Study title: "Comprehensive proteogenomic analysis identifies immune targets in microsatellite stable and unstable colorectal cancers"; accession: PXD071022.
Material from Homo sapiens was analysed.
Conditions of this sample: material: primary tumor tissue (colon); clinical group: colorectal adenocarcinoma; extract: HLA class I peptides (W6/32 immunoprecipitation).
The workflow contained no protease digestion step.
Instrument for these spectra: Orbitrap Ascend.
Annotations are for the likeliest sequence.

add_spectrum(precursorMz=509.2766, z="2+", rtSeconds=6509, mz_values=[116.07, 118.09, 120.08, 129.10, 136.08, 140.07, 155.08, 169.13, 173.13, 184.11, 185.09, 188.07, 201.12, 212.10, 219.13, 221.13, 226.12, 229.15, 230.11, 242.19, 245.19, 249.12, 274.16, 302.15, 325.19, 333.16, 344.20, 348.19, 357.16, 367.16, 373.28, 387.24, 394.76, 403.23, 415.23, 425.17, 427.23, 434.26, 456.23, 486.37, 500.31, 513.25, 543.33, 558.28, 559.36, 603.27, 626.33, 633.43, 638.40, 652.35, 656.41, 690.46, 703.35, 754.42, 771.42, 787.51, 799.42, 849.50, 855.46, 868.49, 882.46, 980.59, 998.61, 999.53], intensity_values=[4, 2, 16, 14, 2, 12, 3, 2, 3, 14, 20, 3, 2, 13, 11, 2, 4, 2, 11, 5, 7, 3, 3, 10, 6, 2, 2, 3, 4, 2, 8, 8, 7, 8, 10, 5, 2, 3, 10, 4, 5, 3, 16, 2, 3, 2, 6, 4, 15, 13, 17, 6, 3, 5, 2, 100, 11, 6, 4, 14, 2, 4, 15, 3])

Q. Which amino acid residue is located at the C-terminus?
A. Valine, symbol V.

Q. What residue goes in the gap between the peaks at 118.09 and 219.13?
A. The gap comes to 101.04. The residue that fits is threonine (T), residue mass 101.05.

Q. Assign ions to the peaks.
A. 118.09: y1, 120.08: imm F, 201.12: y2-H2O, 219.13: y2, 348.19: y3-H2O, 357.16: b3, 456.23: b4, 652.35: b6, 771.42: a7, 799.42: b7, 868.49: y8-H2O, 882.46: b8-H2O

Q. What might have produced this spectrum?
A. MPQVPVFTV (prob. 99%)
Likely also present: QTPGFLKLL, charge 2, m/z 508.81; its peaks: 230.11: b2, 245.19: y2, 373.28: y3, 486.37: y4, 633.43: y5, 690.46: y6, 787.51: y7